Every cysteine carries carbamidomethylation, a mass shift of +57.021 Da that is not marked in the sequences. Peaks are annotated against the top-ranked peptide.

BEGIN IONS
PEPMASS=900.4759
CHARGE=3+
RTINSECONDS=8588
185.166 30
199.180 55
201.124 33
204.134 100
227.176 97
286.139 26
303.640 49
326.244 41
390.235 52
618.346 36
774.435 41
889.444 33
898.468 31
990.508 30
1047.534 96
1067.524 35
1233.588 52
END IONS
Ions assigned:
mz,ion
204.134,y(2)
390.235,y(4)
618.346,y(6)
774.435,y(8)
990.508,y(10)
1047.534,y(11)
227.176,b(2)
326.244,b(3)
199.180,a(2)
201.124,int. VT
286.139,int. IGD
Interpretation: LIVVTDAEGILGIGDWGTN[+0.9840]GVDISVGK
Confidence in the match: 0.90
Modifications: deamidation on N19 | Formula: C120H195N29O41 | Precursor mass error: -0.2 ppm | Backbone bonds with an ion: 8 of 26 | Source protein: Malolactic enzyme (IGS65_008360, A0AAX1K1Q5) | Protein positions: 137-163 | Taxon: Streptococcus mutans | Order not shown by the fragments: V4-W16, T18-N19, G20-V21, D22-I23, S24-V25, G26-K27

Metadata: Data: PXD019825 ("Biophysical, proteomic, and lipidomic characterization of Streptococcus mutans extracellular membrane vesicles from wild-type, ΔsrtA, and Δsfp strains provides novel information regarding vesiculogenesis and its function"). Material from Streptococcus mutans serotype C was analysed. Bligh and Dyer protein extraction, trypsin/Lys-C digestion, nanoLC on C18 with a 260 min gradient, Q Exactive HF Orbitrap, label-free, data-dependent acquisition. Sample details: material: cytoplasmic membrane; medium: Terleckyj defined medium; genotype: sfp deletion. Proteolysis was carried out with trypsin. Which instrument? Q Exactive HF.